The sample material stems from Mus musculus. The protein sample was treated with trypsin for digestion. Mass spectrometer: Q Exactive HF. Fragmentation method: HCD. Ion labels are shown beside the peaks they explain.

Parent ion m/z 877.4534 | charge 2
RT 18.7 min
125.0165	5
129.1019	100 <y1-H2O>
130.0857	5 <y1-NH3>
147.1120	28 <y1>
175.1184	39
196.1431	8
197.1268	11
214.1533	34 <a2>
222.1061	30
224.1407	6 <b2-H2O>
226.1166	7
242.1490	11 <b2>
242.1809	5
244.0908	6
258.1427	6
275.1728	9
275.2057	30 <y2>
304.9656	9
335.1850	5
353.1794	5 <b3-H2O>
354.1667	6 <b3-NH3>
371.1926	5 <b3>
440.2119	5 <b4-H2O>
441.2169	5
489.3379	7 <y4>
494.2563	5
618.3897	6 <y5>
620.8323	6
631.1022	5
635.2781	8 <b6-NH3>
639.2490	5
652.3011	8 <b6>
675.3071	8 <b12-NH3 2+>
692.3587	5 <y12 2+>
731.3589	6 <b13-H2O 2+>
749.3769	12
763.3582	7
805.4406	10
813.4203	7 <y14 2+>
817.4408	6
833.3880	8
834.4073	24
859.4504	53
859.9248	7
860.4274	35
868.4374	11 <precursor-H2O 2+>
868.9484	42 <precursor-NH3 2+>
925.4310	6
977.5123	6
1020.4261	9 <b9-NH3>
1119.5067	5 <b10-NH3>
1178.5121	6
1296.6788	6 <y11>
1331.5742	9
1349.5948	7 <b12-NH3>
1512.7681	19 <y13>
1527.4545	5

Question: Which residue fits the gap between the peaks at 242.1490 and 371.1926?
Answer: Gap 129.0436: glutamate (E), residue mass 129.0426.

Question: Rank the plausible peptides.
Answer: QIESGHQQEVETLKK [confident, 99%]

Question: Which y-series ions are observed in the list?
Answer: y1, y2, y4, y5, y11, y12, y13 and y14.

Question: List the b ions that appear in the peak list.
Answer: b2, b3 and b6.

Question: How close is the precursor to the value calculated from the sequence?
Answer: The error is -4.8 ppm, given a calculated m/z of 877.4576.